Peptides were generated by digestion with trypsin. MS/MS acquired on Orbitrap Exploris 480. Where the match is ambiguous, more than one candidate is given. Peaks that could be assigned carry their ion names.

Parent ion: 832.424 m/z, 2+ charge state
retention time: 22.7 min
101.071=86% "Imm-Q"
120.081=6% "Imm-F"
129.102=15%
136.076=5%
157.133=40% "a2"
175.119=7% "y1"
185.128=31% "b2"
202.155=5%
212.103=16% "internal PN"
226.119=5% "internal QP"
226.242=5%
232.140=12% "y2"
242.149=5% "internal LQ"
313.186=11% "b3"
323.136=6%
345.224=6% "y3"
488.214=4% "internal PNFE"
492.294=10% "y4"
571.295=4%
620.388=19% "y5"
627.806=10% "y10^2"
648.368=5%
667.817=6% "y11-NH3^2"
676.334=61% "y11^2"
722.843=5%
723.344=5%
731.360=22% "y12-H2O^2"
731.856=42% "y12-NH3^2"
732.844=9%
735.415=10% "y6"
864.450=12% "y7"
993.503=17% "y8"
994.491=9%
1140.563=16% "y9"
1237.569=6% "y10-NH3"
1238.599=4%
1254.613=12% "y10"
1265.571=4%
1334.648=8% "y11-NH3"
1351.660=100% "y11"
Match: ALQPNFEEDKFLGR - confident
Modifications: none; Elemental formula: C75H114N20O23; Theoretical neutral mass: 1662.8366 Da; Bonds covered: 12 of 13; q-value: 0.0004; Precursor neutral mass: 1662.833 Da